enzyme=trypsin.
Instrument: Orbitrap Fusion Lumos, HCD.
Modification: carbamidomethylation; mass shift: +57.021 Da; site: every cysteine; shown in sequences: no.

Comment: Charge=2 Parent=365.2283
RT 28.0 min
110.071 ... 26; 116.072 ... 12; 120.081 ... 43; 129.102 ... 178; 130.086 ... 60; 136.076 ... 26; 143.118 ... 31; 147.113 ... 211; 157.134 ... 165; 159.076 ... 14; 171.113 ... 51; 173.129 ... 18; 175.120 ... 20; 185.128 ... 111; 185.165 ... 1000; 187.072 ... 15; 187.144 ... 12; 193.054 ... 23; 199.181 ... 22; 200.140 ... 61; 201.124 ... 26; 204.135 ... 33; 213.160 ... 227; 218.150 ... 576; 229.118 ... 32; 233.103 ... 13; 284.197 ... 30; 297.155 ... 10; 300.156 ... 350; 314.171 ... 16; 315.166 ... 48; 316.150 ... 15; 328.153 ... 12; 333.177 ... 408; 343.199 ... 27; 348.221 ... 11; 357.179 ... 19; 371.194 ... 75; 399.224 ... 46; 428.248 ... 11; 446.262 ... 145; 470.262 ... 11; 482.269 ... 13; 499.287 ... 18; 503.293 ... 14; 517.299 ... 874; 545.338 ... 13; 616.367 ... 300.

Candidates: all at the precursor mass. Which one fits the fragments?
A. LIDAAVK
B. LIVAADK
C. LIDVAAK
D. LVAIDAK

It is D, LVAIDAK.

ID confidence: almost certain
Identified fragments: 185.165 [a2], 517.299 [y5], 218.150 [y2], 333.177 [y3], 300.156 [internal AID], 616.367 [y6], 213.160 [b2], 147.113 [y1], 129.102 [y1-H2O], 157.134 [internal AI-CO], 446.262 [y4], 185.128 [internal AI], 371.194 [internal AIDA], 200.140 [y2-H2O], 130.086 [y1-NH3], 171.113 [internal VA], 315.166 [y3-H2O], 399.224 [internal VAID], 229.118 [internal ID], 143.118 [internal VA-CO], 284.197 [b3], 201.124 [y2-NH3], 499.287 [y5-H2O], 316.150 [y3-NH3], 187.072 [internal DA], 159.076 [internal DA-CO], 428.248 [y4-H2O]